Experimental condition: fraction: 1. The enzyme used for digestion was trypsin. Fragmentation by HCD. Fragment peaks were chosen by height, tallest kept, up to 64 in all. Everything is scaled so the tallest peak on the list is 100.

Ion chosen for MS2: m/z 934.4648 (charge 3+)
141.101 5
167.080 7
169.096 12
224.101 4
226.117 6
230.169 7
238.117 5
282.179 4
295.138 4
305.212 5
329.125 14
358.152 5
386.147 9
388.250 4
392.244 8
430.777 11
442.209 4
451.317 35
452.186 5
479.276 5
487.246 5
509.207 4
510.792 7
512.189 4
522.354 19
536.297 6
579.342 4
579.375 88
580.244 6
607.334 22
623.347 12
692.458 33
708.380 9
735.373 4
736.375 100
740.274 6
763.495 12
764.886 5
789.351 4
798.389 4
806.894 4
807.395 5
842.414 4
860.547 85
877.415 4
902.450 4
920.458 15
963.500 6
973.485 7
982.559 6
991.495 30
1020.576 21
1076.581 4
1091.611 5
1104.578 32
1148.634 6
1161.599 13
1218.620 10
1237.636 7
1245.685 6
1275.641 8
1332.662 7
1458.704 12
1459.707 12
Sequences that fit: {"[+304.2071]-SSGAEPSALGGGGGS[+79.9663]PGAC[+57.0215]PALGAK[+304.2071]": 0.99}
Modified residues: a TMTpro tag on the N-terminus, phosphorylation on S15, carbamidomethylation on C19 and a TMTpro tag on K25; Formula: C102[13C]14H192N29[15N]4O42PS; Monoisotopic mass: 2800.3712 Da; Precursor error: +0.5 ppm; Neutral mass: 2800.373 Da; Cleavage: one end was not made by the enzyme; Residues whose order the peaks leave open: P6-S7, G14-S15
Fragment assignments:
ion	m/z
y1	451.317
y2	522.354
y3	579.375
y4	692.458
y5	763.495
y6	860.547
y6²⁺	430.777
y7	1020.576
y7²⁺	510.792
y8	1091.611
y9	1148.634
y10	1245.685
y10²⁺	623.347
b1	392.244
b2	479.276
b3	536.297
b4	607.334
b5	736.375
b7	920.458
b8	991.495
b9	1104.578
b10	1161.599
b11	1218.620
b12	1275.641
b13	1332.662
b7-H2O	902.450
b8-H2O	973.485
b15-H3PO4	1458.704
a4	579.342
a5	708.380
a8	963.500
a9	1076.581
int PA-CO	141.101
int PA	169.096
int PGA	226.117
int PAL	282.179
int AC[+57.0215]P	329.125
int PGAC[+57.0215]	386.147
int C[+57.0215]PAL	442.209
intact tag	305.212
b15-H3PO4 isotope	1459.707